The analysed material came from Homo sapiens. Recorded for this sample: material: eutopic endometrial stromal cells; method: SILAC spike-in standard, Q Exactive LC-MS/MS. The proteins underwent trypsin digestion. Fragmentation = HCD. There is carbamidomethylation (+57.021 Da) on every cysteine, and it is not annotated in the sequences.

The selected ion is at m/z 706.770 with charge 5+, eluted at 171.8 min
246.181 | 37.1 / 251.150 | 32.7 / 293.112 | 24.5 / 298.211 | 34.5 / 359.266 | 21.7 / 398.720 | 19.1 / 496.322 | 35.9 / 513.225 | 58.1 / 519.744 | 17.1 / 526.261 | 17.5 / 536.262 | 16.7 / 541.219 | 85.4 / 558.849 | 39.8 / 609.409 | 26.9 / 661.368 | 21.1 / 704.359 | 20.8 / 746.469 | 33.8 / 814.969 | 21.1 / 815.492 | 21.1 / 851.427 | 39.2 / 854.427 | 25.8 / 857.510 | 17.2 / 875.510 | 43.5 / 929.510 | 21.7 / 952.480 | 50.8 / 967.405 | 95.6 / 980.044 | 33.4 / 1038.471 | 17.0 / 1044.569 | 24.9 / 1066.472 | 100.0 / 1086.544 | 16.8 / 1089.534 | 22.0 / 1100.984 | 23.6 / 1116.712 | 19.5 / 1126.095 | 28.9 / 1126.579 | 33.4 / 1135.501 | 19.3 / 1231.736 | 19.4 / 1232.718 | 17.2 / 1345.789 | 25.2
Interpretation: LVSGMQHPGSAGGVYETTQHFIDIKEHLHIVK via the M+1 peak
Confidence in the match: 90%
Modifications: none
Formula: C158H246N44O46S
Explained intensity: 30%
Observed mass: 3528.814 Da (M+1 peak)
Order not shown by the fragments: L1-V14, T18-Q19, H20-D23, I24-K25, V31-K32
Peak labels: 246.181 y2, 359.266 y3, 496.322 y4, 609.409 y5, 746.469 y6, 875.510 y7, 558.849 y9++, 814.969 y13++, 929.510 y15++, 980.044 y16++, 1044.569 y17++, 1126.095 y18++, 857.510 y7-H2O